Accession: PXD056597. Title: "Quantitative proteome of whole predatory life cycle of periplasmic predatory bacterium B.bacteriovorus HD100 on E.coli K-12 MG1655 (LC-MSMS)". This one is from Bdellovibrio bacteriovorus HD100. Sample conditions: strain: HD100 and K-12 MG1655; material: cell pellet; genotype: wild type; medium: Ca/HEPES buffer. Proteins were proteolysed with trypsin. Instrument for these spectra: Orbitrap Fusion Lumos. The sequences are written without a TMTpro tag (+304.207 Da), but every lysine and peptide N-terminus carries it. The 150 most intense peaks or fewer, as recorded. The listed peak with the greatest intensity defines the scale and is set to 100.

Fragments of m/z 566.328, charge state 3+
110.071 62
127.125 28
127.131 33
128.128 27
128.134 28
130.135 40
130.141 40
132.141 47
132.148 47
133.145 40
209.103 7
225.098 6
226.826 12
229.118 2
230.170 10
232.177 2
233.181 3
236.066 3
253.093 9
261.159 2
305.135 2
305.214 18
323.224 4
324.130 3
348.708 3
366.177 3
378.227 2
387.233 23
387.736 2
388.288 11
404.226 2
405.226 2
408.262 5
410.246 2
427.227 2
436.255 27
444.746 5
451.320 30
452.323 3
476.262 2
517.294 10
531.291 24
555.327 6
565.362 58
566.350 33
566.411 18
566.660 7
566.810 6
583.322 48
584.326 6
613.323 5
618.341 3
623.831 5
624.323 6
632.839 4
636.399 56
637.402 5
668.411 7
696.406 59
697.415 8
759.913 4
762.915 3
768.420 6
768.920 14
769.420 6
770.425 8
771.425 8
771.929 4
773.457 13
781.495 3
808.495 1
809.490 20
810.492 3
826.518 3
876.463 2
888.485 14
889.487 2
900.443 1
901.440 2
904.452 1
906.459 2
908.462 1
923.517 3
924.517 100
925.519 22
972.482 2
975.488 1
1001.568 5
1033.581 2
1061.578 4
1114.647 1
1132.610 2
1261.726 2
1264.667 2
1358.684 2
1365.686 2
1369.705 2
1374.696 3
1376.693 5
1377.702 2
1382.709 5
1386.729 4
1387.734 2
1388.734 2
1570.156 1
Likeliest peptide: MFLLDHANK
Confidence in the match: 0.99
Modified residues: only the fixed ones; Calculated monoisotopic mass: 1695.9627 Da; Share of listed intensity explained: 75%; Bonds covered: 8 of 8; Residues the ladder does not order: none
Marked peaks: 451.320 y1 +K; 636.399 y3 +AN; 773.457 y4 +H; 387.233 y4++; 888.485 y5 +D; 444.746 y5++; 1001.568 y6 +L; 1114.647 y7 +L; 1261.726 y8 +F; 436.255 b1 +M; 583.322 b2 +F; 696.406 b3 +L; 809.490 b4 +L; 924.517 b5 +D; 1061.578 b6 +H; 531.291 b6++; 1132.610 b7 +A; 623.831 b8++ +N; 408.262 a1; 555.327 a2; 668.411 a3; 781.495 a4; 1033.581 a6; 209.103 int HA; 225.098 int DH-CO; 229.118 int LD; 253.093 int DH; 261.159 int FL; 324.130 int DHA; 366.177 int LDH; 110.071 immonium H; 305.214 cleaved tag; 127.125 reporter; 127.131 reporter; 128.128 reporter; 128.134 reporter; 130.135 reporter; 130.141 reporter; 132.141 reporter; 132.148 reporter; 133.145 reporter; 387.736 y4++ iso1; 452.323 y1 iso1; 584.326 b2 iso1; 637.402 y3 iso1; 697.415 b3 iso1; 810.492 b4 iso1; 889.487 y5 iso1; 925.519 b5 iso1